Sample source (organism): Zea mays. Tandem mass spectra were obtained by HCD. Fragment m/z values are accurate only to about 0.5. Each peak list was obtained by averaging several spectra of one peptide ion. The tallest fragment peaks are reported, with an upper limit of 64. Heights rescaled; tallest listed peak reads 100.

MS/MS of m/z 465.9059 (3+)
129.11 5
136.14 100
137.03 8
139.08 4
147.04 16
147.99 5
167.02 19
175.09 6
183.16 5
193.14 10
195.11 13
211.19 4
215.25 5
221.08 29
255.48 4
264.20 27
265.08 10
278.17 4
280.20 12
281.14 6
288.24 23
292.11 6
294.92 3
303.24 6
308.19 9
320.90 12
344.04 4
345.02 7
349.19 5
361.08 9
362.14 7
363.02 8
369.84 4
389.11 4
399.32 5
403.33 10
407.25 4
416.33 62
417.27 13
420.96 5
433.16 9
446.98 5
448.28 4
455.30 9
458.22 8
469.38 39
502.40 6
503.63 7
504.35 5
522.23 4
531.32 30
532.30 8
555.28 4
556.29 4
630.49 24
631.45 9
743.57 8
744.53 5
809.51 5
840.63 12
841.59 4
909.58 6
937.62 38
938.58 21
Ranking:
1. YGAPS[+79.9663]PLVDIRK, 0.99
Modifications: phosphorylation on S5
Chemical formula: C60H99N16O20P
Theoretical neutral mass: 1394.6959 Da
Share of listed intensity explained: 57%
Order not shown by the fragments: Y1-G2
Marked peaks:
129.11 5 y(1)-H2O
136.14 100 Y immonium
137.03 8 ?
139.08 4 ?
147.04 16 y(1)
147.99 5 ?
167.02 19 ?
175.09 6 ?
183.16 5 ?
193.14 10 a(2)
195.11 13 b(4)²⁺
211.19 4 ?
215.25 5 ?
221.08 29 b(2)
255.48 4 ?
264.20 27 a(3)
265.08 10 ?
278.17 4 b(6)-H3PO4²⁺
280.20 12 ?
281.14 6 ?
288.24 23 ?
292.11 6 b(3)
294.92 3 ?
303.24 6 y(2)
308.19 9 ?
320.90 12 ?
344.04 4 ?
345.02 7 ?
349.19 5 ?
361.08 9 ?
362.14 7 ?
363.02 8 ?
369.84 4 ?
389.11 4 b(4)
399.32 5 y(3)-NH3
403.33 10 ?
407.25 4 ?
416.33 62 y(3)
417.27 13 y(3) 13C
420.96 5 y(7)²⁺
433.16 9 b(8)²⁺
446.98 5 ?
448.28 4 ?
455.30 9 y(8)-H3PO4²⁺
458.22 8 b(5)-H3PO4
469.38 39 ?
502.40 6 ?
503.63 7 ?
504.35 5 ?
522.23 4 ?
531.32 30 y(4)
532.30 8 y(4) 13C
555.28 4 b(6)-H3PO4
556.29 4 ?
630.49 24 y(5)
631.45 9 y(5) 13C
743.57 8 y(6)
744.53 5 y(6) 13C
809.51 5 ?
840.63 12 y(7)
841.59 4 y(7) 13C
909.58 6 y(8)-H3PO4
937.62 38 ?
938.58 21 ?